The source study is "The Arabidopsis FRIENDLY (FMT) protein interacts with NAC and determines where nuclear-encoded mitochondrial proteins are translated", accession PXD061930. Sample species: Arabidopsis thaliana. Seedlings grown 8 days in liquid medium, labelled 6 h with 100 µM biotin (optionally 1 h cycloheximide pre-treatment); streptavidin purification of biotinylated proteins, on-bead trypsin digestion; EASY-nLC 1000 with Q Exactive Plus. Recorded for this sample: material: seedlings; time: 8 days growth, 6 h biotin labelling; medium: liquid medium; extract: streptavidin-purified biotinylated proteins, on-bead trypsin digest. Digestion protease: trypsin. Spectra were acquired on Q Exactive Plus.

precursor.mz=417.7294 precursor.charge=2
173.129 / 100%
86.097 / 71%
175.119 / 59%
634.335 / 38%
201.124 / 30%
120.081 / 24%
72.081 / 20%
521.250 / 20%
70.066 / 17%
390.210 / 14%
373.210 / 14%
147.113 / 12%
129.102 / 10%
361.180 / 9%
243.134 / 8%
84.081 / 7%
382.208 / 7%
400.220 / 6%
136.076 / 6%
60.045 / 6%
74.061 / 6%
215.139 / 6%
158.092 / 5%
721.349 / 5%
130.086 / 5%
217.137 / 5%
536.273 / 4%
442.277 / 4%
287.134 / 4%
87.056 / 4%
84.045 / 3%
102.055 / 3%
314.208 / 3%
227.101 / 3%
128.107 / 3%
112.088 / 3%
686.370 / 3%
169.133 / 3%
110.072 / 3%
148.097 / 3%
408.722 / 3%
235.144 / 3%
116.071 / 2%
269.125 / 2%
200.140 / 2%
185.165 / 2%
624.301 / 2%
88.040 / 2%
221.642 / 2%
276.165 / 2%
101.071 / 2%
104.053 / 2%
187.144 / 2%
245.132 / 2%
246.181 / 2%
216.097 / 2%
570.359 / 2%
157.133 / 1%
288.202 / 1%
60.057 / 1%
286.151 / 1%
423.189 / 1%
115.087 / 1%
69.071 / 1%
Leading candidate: SILMSQR
Match probability: 95%
Modifications: none; Calculated mass: 833.4429 Da; Mass error: +1.6 ppm; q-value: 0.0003; Measured neutral mass: 833.444 Da
Peak annotations: 175.119 = y1; 390.210 = y3; 521.250 = y4; 634.335 = y5; 201.124 = b2; 314.208 = b3; 158.092 = y1-NH3; 286.151 = y2-NH3; 60.045 = a1; 173.129 = a2; 408.722 = precursor-H2O++; 216.097 = int SQ; 217.137 = int LM-CO; 245.132 = int LM; 84.045 = Q-NH3 immonium; 86.097 = L/I immonium; 101.071 = Q immonium; 104.053 = M immonium; 112.088 = R-NH3 immonium